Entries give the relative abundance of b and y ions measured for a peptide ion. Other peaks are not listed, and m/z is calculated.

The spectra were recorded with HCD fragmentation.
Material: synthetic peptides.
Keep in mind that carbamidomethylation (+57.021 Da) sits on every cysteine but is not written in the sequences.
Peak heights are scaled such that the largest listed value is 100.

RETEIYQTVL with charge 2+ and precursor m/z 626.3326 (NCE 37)
132.102  12 <y(1)>
231.170  9 <y(2)>
387.199  2 <b(3)>
396.698  3 <b(6)²⁺>
511.251  4 <b(8)²⁺>
516.241  47 <b(4)>
629.325  100 <b(5)>
792.389  69 <b(6)>
920.447  34 <b(7)>
1021.495  21 <b(8)>
1120.563  3 <b(9)>

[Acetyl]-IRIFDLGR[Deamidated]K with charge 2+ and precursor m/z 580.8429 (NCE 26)
147.113  53 <y(1)>
312.203  3 <b(2)>
361.219  8 <y(3)>
474.303  59 <y(4)>
687.382  100 <b(5)>
800.466  20 <b(6)>
857.488  22 <b(7)>
1014.573  17 <b(8)>

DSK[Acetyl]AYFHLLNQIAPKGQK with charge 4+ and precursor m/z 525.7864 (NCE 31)
147.113  15 <y(1)>
203.066  12 <b(2)>
279.174  29 <y(5)²⁺>
314.692  6 <y(6)²⁺>
332.193  16 <y(3)>
373.172  21 <b(3)>
444.209  5 <b(4)>
449.602  12 <y(12)³⁺>
460.288  12 <y(4)>
492.285  6 <y(9)²⁺>
498.624  17 <y(13)³⁺>
548.827  14 <y(10)²⁺>
552.979  15 <y(14)³⁺>
557.341  100 <y(5)>
576.658  46 <y(15)³⁺>
605.369  7 <y(11)²⁺>
616.309  12 <b(10)²⁺>
628.378  79 <y(6)>
633.360  26 <y(16)³⁺>
673.899  27 <y(12)²⁺>
741.462  21 <y(7)>
747.433  12 <y(13)²⁺>
828.965  6 <y(14)²⁺>
983.563  6 <y(9)>
1004.484  5 <b(8)>
1117.568  4 <b(9)>
1359.669  4 <b(11)>

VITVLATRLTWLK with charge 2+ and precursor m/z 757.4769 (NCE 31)
147.113  68 <y(1)>
213.160  48 <b(2)>
260.197  40 <y(2)>
314.207  53 <b(3)>
446.276  15 <y(3)>
651.401  96 <y(11)²⁺>
707.943  16 <y(12)²⁺>
917.557  17 <y(7)>
988.594  68 <y(8)>
1068.678  55 <b(10)>
1101.678  100 <y(9)>
1200.746  33 <y(10)>
1254.757  44 <b(11)>
1301.794  93 <y(11)>
1367.841  37 <b(12)>

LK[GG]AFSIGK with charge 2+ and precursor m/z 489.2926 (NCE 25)
147.113  9 <y(1)>
204.134  33 <y(2)>
317.218  7 <y(3)>
356.229  24 <b(2)>
404.250  15 <y(4)>
427.266  8 <b(3)>
432.751  28 <y(7)²⁺>
551.319  16 <y(5)>
574.335  5 <b(4)>
622.356  100 <y(6)>
661.367  6 <b(5)>
774.451  11 <b(6)>
831.472  5 <b(7)>
864.494  15 <y(7)>